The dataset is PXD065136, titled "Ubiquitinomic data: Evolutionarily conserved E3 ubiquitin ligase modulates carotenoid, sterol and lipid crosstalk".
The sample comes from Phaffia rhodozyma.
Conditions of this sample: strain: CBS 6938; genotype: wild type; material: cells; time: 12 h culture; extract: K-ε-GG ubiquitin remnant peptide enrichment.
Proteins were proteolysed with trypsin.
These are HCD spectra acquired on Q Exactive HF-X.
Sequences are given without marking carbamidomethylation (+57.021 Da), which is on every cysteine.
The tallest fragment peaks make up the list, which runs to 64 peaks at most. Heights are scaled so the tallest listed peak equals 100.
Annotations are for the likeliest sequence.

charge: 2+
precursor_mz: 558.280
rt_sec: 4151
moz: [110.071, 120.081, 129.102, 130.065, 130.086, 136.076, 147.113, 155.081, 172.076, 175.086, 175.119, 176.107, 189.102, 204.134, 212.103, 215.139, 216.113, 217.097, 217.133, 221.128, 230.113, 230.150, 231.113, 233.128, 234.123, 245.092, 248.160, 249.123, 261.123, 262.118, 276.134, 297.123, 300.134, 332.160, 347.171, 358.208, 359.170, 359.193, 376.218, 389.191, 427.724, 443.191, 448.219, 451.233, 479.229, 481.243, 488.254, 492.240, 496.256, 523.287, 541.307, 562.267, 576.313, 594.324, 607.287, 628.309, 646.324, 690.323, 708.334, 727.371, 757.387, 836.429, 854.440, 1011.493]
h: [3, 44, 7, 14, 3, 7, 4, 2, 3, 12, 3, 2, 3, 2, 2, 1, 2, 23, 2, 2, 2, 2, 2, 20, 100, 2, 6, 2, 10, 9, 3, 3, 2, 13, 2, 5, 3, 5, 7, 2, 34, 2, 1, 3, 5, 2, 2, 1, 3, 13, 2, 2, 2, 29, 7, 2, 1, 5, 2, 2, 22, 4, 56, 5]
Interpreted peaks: {"y1 +K": 147.113, "y2 +T": 248.160, "y3 +Q": 376.218, "y4 +F": 523.287, "y5 +A": 594.324, "y6 +Y": 757.387, "y7 +P": 854.440, "y7 2+": 427.724, "b2 +NF": 262.118, "b3 +P": 359.170, "y1-H2O": 129.102, "y1-NH3": 130.086, "y2-H2O": 230.150, "y3-H2O": 358.208, "y3-NH3": 359.193, "y5-H2O": 576.313, "y7-H2O": 836.429, "b2-NH3": 245.092, "a2": 234.123, "int(QT-H2O)": 212.103, "int(QT)": 230.113, "int(PY-CO)": 233.128, "int(PY)": 261.123, "int(FQ)": 276.134, "int(PYA)": 332.160, "int(AFQ)": 347.171, "int(AFQT)": 448.219, "int(FPYA)": 479.229, "int(PYAFQ)": 607.287, "int(PYAFQT)": 708.334, "F immonium": 120.081, "Y immonium": 136.076}
Call: NFPYAFQTK (0.99)
Mods: none | Molecular formula: C54H74N12O14 | Theoretical neutral mass: 1114.5447 Da | Share of listed intensity explained: 79% | Bonds covered: 7 of 8 | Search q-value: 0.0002 | Protein: Perilipin (A0A0F7SR49) | Position in protein: 92-100 | Precursor neutral mass: 1114.545 Da | Residues whose order the peaks leave open: N1-F2